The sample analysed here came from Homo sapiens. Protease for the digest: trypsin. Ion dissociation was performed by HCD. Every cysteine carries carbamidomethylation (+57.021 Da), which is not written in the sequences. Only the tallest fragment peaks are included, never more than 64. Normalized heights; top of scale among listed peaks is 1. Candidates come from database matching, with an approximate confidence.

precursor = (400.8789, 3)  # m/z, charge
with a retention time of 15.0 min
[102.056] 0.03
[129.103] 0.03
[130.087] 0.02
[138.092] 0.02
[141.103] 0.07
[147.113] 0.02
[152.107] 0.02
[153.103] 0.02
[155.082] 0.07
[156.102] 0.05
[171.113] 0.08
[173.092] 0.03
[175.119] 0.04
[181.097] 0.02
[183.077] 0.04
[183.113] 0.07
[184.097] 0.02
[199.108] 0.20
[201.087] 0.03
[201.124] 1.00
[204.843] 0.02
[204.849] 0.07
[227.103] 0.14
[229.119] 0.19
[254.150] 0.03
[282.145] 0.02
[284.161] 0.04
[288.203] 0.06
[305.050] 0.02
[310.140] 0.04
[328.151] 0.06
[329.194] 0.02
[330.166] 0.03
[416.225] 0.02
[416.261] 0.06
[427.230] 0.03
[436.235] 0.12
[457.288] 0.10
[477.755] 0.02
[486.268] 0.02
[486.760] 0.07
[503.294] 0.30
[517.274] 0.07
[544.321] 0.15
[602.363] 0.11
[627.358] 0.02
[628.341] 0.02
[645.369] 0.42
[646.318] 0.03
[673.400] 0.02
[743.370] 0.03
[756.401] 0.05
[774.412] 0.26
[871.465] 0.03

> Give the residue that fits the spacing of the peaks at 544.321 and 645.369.
Subtraction gives 101.048, which matches the residue mass of threonine (T) (101.048).

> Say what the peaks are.
102.056 -> immonium E, 129.103 -> y(1)-H2O+, 130.087 -> y(1)-NH3+, 147.113 -> y(1)+, 155.082 -> int. GP, 171.113 -> int. TP-CO, 181.097 -> int. TP-H2O, 199.108 -> int. TP, 201.124 -> a(2)+, 227.103 -> int. PE, 229.119 -> b(2)+, 310.140 -> int. TPE-H2O, 328.151 -> int. TPE, 330.166 -> b(3)+, 427.230 -> y(8)-H2O++, 436.235 -> y(8)++, 457.288 -> y(4)+, 477.755 -> y(9)-H2O++, 486.760 -> y(9)++, 544.321 -> y(5)+, 627.358 -> y(6)-H2O+, 628.341 -> y(6)-NH3+, 645.369 -> y(6)+, 756.401 -> y(7)-H2O+, 774.412 -> y(7)+, 871.465 -> y(8)+

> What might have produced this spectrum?
DLTPETSGPRK
Probability: 99%

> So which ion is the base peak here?
Peak m/z 201.124 -> a(2)+: the first 2 residues (DL), charge 1+, minus CO.

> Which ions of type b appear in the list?
b2 and b3.